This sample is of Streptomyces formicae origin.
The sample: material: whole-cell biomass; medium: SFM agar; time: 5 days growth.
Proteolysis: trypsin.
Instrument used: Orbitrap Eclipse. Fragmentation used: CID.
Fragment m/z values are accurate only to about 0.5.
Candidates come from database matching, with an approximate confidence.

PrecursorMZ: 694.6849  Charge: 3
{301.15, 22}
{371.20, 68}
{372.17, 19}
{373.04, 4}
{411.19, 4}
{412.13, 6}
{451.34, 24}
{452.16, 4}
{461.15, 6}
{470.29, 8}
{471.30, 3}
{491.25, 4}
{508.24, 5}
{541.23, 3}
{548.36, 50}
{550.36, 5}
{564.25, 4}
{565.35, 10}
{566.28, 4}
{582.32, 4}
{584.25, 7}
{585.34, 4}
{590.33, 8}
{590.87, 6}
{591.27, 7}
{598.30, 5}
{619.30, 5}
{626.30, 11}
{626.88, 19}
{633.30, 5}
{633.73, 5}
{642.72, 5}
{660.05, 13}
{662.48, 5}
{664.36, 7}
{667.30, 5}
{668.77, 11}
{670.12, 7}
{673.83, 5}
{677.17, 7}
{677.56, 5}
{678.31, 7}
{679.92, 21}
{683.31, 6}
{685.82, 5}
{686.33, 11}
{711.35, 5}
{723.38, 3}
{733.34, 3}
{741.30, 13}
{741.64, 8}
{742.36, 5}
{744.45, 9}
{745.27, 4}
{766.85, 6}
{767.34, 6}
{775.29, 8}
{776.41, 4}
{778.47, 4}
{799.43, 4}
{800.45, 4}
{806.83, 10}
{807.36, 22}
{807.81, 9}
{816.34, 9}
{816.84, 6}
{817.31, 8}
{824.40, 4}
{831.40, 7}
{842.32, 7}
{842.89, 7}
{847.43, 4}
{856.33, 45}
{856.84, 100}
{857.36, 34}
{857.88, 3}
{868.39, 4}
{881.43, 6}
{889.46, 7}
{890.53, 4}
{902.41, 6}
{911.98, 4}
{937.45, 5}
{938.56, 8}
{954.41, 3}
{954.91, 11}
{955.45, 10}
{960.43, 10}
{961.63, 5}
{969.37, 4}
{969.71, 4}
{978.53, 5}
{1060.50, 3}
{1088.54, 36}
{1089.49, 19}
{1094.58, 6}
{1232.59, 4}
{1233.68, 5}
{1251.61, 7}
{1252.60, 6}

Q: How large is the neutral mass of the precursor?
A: 2081.033 Da, i.e. (m/z − 1.00728) × 3.

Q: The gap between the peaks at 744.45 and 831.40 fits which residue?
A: The spacing comes out at 86.95. That corresponds to serine (S), residue mass 87.03.

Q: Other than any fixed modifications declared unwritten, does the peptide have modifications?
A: Yes, namely a TMTpro tag on the N-terminus and carbamidomethylation on C11.

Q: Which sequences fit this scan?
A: [+304.2071]-WSYPVGDAASC[+57.0215]GGVPVR
Assignment confidence: very high

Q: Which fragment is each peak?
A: {"y3": 371.20, "y3 isotope": 372.17, "y4": 470.29, "y4 isotope": 471.30, "b1": 491.25, "a2": 550.36, "y6": 584.25, "b9++": 626.30, "b3-H2O": 723.38, "b3": 741.30, "y7": 744.45, "y7 isotope": 745.27, "b13++": 807.36, "y8": 831.40, "b14++": 856.84, "y9": 902.41, "b5": 937.45, "b16++": 954.91, "y10-H2O": 955.45, "y11": 1088.54, "y11 isotope": 1089.49, "b9": 1251.61, "b9 isotope": 1252.60}